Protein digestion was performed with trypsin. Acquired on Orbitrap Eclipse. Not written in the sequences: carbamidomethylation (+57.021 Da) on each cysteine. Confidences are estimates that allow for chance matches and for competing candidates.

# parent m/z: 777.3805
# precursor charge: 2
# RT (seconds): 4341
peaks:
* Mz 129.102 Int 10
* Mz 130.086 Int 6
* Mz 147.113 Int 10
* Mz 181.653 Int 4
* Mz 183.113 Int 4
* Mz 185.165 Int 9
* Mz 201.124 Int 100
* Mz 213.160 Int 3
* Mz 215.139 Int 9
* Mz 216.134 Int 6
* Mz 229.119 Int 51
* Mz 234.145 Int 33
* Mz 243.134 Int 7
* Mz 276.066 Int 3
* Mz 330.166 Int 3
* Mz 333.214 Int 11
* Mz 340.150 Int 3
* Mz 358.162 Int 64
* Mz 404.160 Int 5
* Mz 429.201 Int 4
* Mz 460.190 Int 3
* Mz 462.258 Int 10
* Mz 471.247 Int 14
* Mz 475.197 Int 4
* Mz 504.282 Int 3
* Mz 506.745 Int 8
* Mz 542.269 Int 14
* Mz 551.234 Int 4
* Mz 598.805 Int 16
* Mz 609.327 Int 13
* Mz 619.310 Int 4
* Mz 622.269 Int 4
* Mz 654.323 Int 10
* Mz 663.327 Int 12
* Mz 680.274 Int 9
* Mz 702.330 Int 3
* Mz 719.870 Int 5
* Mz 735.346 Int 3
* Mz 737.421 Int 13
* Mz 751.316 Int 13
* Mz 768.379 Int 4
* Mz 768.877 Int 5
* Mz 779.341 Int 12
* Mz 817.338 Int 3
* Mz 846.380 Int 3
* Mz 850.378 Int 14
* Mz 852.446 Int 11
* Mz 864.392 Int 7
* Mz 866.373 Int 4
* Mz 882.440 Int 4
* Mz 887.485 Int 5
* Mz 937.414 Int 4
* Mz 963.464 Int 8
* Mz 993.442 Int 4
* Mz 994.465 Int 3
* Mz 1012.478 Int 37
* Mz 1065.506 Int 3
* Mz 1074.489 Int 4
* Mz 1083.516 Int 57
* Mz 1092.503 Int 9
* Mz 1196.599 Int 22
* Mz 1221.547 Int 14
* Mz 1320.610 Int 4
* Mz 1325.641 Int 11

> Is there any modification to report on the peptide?
No, there is none to report.

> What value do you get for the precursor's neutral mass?
1552.746 Da, which is the difference m/z − 1.00728 multiplied by 2.

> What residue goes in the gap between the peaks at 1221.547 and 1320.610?
The gap amounts to 99.063; the matching residue is valine (V) at residue mass 99.068.

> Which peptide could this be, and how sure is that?
DLELACDKFEVSK
Posterior probability: 99%
Also possible: -

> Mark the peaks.
147.113 (y1), 234.145 (y2), 333.214 (y3), 462.258 (y4), 609.327 (y5), 737.421 (y6), 852.446 (y7), 1012.478 (y8), 506.745 (y8(2+)), 1083.516 (y9), 1196.599 (y10), 598.805 (y10(2+)), 1325.641 (y11), 663.327 (y11(2+)), 719.870 (y12(2+)), 229.119 (b2), 358.162 (b3), 471.247 (b4), 817.338 (b7), 1092.503 (b9), 1221.547 (b10), 1320.610 (b11), 129.102 (y1-H2O), 130.086 (y1-NH3), 216.134 (y2-H2O), 994.465 (y8-H2O), 1065.506 (y9-H2O), 654.323 (y11-H2O(2+)), 340.150 (b3-H2O), 1074.489 (b9-H2O), 201.124 (a2), 330.166 (a3), 768.379 (precursor-H2O(2+)), 215.139 (LE-CO internal), 243.134 (LE internal), 276.066 (CD internal), 404.160 (CDK internal), 460.190 (LACD internal), 475.197 (ACDK internal), 504.282 (KFEV internal), 551.234 (CDKF internal), 768.877 (precursor-H2O(2+)+i)

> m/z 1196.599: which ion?
m/z 1196.599 = y10; the last 10 residues (LACDKFEVSK), charge 1+.

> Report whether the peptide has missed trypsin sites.
1 found, after K8.

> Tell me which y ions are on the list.
y1, y2, y3, y4, y5, y6, y7, y8, y9, y10, y11 and y12.